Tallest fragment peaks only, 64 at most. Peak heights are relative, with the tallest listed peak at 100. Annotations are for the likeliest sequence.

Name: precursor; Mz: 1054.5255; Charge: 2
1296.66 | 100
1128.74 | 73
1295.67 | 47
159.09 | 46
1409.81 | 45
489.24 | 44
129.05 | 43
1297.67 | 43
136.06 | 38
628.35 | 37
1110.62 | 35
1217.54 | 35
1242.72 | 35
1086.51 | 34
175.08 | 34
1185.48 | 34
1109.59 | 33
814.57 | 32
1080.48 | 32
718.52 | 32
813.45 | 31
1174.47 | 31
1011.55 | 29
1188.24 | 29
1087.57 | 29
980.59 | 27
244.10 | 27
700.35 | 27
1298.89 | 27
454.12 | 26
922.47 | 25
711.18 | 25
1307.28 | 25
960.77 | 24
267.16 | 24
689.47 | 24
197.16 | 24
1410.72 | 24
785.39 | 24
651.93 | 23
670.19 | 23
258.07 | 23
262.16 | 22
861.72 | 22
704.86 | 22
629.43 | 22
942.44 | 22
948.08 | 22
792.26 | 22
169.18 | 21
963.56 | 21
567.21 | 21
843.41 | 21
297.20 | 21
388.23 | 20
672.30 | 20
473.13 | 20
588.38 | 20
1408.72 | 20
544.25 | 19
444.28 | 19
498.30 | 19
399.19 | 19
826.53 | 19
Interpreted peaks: 388.23 [y3 +LQK]; 489.24 [y4 +T]; 588.38 [y5 +V]; 689.47 [y6 +T]; 980.59 [y8 +QY]; 1109.59 [y9 +E]; 1295.67 [y10 +W]; 1408.72 [y11 +I]; 704.86 [y11^2]; 700.35 [b7]; 813.45 [b8 +I]; 1128.74 [b10 +WE]; 129.05 [y1-H2O]; 258.07 [y2-NH3]; 963.56 [y8-NH3]; 454.12 [b5-H2O]; 444.28 [a5]; 785.39 [a8]; 672.30 [a7 or y6-NH3]; 136.06 [Imm-Y]; 159.09 [Imm-W]
Plausible peptides: {"GPGMEEVIWEQYTVTLQK": 0.90}
Elemental formula: C95H146N22O30S
Monoisotopic mass: 2107.0296 Da
Error: +3.3 ppm
Explained intensity: 35%
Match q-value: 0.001
From protein: Tight junction protein 2 (Tjp2, A0A3B2WCN9)
Protein positions: 21-38
Stretches of unproven order: G1-V7, Q11-Y12, L16-K18

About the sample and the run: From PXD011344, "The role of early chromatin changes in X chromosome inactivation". Sample origin: Mus musculus. Digestion enzyme: trypsin. Instrument = Orbitrap Fusion; fragmentation = HCD. MS2 resolution: low (0.5 m/z tolerance).